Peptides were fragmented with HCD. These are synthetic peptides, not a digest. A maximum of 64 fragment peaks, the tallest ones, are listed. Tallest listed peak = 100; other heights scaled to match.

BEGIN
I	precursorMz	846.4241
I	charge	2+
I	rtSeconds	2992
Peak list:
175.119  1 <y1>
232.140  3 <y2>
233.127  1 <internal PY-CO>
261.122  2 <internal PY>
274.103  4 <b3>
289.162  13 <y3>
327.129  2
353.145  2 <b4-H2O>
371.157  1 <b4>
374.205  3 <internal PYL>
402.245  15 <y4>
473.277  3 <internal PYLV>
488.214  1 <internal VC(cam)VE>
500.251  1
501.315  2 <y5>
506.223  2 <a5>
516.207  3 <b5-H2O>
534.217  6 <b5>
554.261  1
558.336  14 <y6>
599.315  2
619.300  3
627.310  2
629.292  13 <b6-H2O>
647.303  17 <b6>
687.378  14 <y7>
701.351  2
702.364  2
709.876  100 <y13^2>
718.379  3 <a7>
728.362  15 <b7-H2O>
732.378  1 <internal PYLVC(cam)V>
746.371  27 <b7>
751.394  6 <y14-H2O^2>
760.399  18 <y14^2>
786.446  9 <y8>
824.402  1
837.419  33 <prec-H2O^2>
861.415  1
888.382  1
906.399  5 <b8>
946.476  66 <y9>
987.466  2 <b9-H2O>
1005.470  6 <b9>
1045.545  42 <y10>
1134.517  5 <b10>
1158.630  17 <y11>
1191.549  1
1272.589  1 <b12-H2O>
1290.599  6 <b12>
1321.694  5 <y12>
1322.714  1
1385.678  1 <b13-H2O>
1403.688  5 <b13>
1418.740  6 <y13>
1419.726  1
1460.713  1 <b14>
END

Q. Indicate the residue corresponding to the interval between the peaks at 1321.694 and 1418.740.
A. The interval measures 97.046 and matches proline (P), residue mass 97.053.

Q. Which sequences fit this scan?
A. GDTPYLVC(cam)VEGVLGGR - 0.99

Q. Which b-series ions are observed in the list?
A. b3, b4, b5, b6, b7, b8, b9, b10, b12, b13 and b14.